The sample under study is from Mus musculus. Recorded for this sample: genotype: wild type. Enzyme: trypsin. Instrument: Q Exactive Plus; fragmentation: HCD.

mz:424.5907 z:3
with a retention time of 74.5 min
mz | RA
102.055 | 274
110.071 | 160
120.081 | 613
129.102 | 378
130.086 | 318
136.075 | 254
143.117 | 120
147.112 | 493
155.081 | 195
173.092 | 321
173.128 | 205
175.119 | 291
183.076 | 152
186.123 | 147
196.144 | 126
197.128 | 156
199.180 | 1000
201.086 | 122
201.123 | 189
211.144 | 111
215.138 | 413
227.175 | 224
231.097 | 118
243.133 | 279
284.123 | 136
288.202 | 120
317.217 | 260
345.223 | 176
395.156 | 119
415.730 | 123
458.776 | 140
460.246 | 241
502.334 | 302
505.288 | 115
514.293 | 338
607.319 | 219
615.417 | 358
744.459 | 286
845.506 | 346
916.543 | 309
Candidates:
1) LLEATELK[+57.0215]GIK	75%
Precursor neutral mass: 1270.750 Da
Fragment assignments: a2 (199.18) | y1 (147.11) | LE-28 internal (215.14) | y1-18 (129.10) | y5 (615.42) | y7 (845.51) | y9-18(2+) (514.29) | AT internal (173.09) | y1-17 (130.09) | y8 (916.54) | y4 (502.33) | y6 (744.46) | LE internal (243.13) | immonium E (102.06) | y3 (317.22) | b2 (227.18) | AT-18 internal (155.08) | EA-18 internal (183.08) | y8(2+) (458.78) | EA internal (201.09) | TE internal (231.10)